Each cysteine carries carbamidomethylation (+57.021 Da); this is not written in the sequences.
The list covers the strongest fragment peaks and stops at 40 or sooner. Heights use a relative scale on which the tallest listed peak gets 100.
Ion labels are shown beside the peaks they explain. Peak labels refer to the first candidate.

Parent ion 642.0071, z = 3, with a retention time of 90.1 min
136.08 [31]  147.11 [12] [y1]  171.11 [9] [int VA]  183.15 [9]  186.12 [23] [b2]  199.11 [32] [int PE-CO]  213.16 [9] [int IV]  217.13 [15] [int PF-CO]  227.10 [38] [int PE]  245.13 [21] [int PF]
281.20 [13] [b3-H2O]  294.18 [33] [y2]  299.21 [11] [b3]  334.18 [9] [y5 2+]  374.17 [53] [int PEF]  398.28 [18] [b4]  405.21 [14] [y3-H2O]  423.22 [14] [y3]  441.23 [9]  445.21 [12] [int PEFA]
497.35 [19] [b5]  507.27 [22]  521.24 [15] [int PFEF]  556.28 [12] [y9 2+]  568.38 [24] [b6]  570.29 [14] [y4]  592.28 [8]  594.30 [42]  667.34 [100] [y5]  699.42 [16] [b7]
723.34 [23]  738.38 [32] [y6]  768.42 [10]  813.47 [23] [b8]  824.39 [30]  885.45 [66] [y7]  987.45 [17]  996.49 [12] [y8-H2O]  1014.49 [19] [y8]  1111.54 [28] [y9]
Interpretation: GKIVVAMNPEFAPFEFK (prob. 99%)
PTMs: none
Formula: C92H138N20O23S
Error: +1.6 ppm
Share of listed intensity explained: 78%
Bond coverage: 15 of 16
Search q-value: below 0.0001
Source protein: Transporter substrate-binding domain-containing protein (IGS65_004050, A0AAX1K4K2)
Position in protein: 39-55
Species: Streptococcus mutans
Residues whose order the peaks leave open: G1-K2
Apparently also in the isolation window: GNPTLEVEVYTESGAFGR (3+, m/z 642.65): y5 507.27, y6 594.30, y7 723.34, y8 824.39, y9 987.45

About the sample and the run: Biological source: Streptococcus mutans serotype C. Recorded for this sample: material: cytoplasmic membrane; medium: Terleckyj defined medium; genotype: srtA deletion. Peptides were generated by digestion with trypsin. Instrument = Q Exactive HF.